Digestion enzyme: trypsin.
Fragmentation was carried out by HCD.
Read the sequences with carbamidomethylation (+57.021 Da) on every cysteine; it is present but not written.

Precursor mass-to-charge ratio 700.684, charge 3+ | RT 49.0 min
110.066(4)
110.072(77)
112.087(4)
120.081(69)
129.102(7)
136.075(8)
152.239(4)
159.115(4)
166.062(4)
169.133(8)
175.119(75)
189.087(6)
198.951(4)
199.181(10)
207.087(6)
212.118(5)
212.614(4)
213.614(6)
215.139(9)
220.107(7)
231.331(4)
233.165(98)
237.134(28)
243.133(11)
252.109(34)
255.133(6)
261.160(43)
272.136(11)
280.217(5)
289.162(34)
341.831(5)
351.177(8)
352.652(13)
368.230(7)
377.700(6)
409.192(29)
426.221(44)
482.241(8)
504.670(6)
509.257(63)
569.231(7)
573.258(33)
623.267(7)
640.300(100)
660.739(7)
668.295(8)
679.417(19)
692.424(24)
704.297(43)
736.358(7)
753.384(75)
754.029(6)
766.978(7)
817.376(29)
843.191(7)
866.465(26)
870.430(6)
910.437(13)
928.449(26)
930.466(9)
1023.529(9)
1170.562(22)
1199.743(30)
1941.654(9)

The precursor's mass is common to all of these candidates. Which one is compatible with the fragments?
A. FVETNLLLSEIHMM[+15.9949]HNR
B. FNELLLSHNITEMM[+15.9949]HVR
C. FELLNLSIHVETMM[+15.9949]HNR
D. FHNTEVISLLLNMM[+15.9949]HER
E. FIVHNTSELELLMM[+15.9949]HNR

Candidate E.

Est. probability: 95%
Marked peaks:
640.300	y5-CH4SO
233.165	a2
110.072	immonium H
753.384	y6-CH4SO
175.119	y1
120.081	immonium F
509.257	y4-CH4SO
426.221	y3
261.160	b2
704.297	y5
289.162	y2
252.109	internal HN
573.258	y4
409.192	y6²⁺
817.376	y6
237.134	internal VH
866.465	y7-CH4SO
928.449	b8
910.437	b8-H2O
352.652	y5²⁺
243.133	internal EL
272.136	y2-NH3
1023.529	b9-H2O
215.139	internal EL-CO
930.466	y7
351.177	internal VHN
736.358	y12-H2O²⁺
189.087	internal TS
213.614	y3²⁺
112.087	immonium R-NH3